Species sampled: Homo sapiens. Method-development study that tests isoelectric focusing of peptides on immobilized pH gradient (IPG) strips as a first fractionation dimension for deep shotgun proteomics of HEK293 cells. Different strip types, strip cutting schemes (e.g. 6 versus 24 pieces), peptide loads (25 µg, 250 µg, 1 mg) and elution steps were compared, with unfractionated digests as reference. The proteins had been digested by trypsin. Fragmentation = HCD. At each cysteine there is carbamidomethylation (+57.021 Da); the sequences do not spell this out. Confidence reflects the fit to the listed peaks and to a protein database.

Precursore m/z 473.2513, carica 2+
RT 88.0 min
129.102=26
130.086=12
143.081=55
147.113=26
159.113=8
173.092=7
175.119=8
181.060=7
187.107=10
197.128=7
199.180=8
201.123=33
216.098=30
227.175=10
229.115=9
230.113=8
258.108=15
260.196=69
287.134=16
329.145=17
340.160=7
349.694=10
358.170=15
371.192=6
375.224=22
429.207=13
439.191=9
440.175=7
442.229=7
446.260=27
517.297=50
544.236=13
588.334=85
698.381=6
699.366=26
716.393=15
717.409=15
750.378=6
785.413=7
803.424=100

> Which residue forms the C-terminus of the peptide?
K = lysine.

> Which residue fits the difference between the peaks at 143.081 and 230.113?
The gap is 87.032, which matches serine (S), residue mass 87.032.

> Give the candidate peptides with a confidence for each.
{"(carb)-VSQAAADLK": "almost certain, 99%"}

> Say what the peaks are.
{"129.102": "y1-18", "130.086": "y1-17", "143.081": "b1", "147.113": "y1", "216.098": "int SQ", "230.113": "b2", "258.108": "int AAD", "260.196": "y2", "287.134": "int SQA", "329.145": "int AAAD", "340.160": "b3-18", "349.694": "y7-18(2+)", "358.170": "b3", "371.192": "int AADL", "375.224": "y3", "429.207": "b4", "446.260": "y4", "517.297": "y5", "588.334": "y6", "698.381": "y7-18", "699.366": "y7-17", "716.393": "y7", "785.413": "y8-18", "803.424": "y8"}

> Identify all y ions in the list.
y1, y2, y3, y4, y5, y6, y7 and y8.

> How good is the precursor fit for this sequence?
The mass error is -4.9 ppm, as the calculated m/z is 473.2536.

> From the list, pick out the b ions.
b1, b2, b3 and b4.